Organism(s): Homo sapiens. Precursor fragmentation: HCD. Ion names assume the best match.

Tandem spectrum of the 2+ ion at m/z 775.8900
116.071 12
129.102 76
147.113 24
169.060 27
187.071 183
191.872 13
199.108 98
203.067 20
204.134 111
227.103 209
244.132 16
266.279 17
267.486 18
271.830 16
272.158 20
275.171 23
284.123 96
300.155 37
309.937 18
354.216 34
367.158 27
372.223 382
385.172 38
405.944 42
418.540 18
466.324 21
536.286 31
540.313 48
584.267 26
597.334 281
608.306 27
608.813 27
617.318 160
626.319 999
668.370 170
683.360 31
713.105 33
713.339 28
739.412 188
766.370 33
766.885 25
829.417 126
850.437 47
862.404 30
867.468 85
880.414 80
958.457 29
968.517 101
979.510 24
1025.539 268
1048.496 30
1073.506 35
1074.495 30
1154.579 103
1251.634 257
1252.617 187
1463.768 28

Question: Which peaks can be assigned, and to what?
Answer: {"147.11": "y1 +K", "204.13": "y2 +G", "275.17": "y3 +A", "372.22": "y4 +P", "540.31": "y6 +PA", "597.33": "y7 +G", "668.37": "y8 +A", "739.41": "y9 +A", "867.47": "y10 +Q", "968.52": "y11 +T", "1025.54": "y12 +G", "1154.58": "y13 +E", "1251.63": "y14 +P", "626.32": "y14++", "187.07": "b2 +EG", "300.16": "b3 +L", "129.10": "y1-H2O", "354.22": "y4-H2O", "850.44": "y10-NH3", "617.32": "y14-H2O++", "169.06": "b2-H2O", "272.16": "a3", "766.89": "precursor-H2O++", "199.11": "internal PE-CO", "227.10": "internal PE", "284.12": "internal PEG", "385.17": "internal PEGT", "584.27": "internal PEGTQA"}

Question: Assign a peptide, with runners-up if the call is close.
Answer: EGLPEGTQAAGPAPAGK
Match confidence: 99%